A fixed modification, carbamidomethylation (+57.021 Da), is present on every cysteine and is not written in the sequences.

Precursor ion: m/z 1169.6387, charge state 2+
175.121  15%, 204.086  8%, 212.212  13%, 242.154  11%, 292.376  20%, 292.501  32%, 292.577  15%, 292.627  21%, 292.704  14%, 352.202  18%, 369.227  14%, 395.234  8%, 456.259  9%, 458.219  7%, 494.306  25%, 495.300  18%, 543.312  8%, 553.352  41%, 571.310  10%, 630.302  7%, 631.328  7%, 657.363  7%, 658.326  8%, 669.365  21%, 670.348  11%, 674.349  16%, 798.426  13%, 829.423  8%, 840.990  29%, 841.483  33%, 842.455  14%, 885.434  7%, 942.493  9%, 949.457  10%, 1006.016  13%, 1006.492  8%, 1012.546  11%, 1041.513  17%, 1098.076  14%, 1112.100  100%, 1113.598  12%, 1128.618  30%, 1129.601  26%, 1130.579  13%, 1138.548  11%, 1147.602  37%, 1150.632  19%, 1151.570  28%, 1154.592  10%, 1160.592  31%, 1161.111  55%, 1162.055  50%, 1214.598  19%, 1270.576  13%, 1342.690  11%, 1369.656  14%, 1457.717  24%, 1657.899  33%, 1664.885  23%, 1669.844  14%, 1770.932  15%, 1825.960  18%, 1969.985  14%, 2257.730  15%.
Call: DTLTSRPAQGVVTTLENVSPPR
Chance of being right: 0.90
Not ruled out: n/a
Chemical formula: C99H168N30O35
Error: +14.5 ppm
Bond coverage: 9 of 21
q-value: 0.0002
Neutral mass: 2337.263 Da
Order not shown by the fragments: T2-R6, P7-V12, T14-L15, N17-V18
Peak annotations: y1+ at 175.121; y3-NH3+ at 352.202; y3+ at 369.227; y4+ at 456.259; y6+ at 669.365; b6+ at 674.349; y7+ at 798.426; y9+ at 1012.546; y21++ at 1112.100; y10+ at 1113.598; prec-NH3++ at 1161.111; y16+ at 1664.885; b16+ at 1669.844; b19+ at 1969.985

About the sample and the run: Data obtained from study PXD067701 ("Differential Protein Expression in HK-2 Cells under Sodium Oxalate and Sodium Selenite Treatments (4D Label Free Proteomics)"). Sample source (organism): Homo sapiens. Sample details: strain: HK-2; material: cells. The sample was digested using trypsin. Recorded with HCD fragmentation (instrument: Q Exactive).